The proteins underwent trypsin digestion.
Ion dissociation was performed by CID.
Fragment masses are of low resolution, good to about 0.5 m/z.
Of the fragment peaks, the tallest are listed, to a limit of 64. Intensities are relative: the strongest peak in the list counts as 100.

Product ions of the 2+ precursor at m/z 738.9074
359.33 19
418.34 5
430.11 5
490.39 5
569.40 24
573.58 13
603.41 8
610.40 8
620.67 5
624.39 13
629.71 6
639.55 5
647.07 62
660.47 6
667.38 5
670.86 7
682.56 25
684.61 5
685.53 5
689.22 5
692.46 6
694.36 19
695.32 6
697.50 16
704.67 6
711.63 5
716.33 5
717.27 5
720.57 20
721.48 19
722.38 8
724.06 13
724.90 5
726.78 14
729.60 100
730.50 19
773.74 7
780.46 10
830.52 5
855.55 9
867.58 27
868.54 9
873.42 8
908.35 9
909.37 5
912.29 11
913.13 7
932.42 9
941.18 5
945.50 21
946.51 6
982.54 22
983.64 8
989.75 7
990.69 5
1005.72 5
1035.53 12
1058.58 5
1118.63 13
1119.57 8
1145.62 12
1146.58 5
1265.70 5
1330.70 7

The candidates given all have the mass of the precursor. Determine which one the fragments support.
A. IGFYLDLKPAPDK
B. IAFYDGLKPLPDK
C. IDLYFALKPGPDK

Answer: B
The number of matched b and y ions is 5 for A, 16 for B and 5 for C.

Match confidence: firm, 99%
What each peak is: 359.33: y3; 569.40: y5; 573.58: y10^2; 610.40: b5; 647.07: y11^2; 667.38: b6; 682.56: y12^2; 697.50: y6; 729.60: precursor-H2O^2; 780.46: b7; 867.58: y8; 868.54: y8 13C; 982.54: y9; 983.64: y9 13C; 1005.72: b9; 1118.63: b10; 1119.57: b10 13C; 1145.62: y10; 1146.58: y10 13C; 1330.70: b12